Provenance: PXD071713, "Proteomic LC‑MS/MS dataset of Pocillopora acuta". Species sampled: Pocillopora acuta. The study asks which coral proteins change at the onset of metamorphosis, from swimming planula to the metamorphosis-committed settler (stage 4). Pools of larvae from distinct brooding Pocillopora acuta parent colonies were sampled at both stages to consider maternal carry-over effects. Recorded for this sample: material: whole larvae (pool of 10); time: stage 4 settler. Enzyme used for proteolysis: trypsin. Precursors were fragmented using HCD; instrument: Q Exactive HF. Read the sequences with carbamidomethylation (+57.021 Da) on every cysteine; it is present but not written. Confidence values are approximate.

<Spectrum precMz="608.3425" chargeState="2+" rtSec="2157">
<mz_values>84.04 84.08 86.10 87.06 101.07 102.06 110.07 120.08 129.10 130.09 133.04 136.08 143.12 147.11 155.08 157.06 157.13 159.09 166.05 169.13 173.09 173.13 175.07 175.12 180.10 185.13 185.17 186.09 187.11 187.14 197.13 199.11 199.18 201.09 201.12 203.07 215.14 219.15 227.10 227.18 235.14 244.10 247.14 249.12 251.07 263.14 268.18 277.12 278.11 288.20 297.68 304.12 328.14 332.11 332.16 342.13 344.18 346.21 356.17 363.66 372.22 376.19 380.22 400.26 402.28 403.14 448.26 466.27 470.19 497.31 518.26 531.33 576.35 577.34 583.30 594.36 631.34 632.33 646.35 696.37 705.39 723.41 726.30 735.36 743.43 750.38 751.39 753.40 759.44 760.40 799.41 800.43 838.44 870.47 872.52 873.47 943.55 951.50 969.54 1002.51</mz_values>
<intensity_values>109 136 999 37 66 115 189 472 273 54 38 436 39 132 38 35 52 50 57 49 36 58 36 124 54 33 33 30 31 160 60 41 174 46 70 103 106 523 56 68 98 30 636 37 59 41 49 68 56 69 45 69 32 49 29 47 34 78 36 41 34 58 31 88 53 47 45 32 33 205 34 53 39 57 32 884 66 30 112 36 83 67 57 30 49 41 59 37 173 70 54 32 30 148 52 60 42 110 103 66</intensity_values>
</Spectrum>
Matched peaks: 147.11: y1 +K, 400.26: y4 +PGV, 497.31: y5 +P, 594.36: y6 +P, 297.68: y6++, 723.41: y7 +E, 870.47: y8 +F, 969.54: y9 +V, 247.14: b2 +VF, 346.21: b3 +V, 129.10: y1-H2O, 130.09: y1-NH3, 577.34: y6-NH3, 705.39: y7-H2O, 219.15: a2, 376.19: int(VFE), 448.26: int(PPPGV), 84.04: imm E-H2O, 84.08: imm K-NH3, 102.06: imm E, 120.08: imm F
Putative peptide: VFVFEPPPGVK, probability 0.99
Mods: none
Theoretical neutral mass: 1214.6699 Da
Mass error: +0.4 ppm
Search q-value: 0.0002
Neutral mass: 1214.670 Da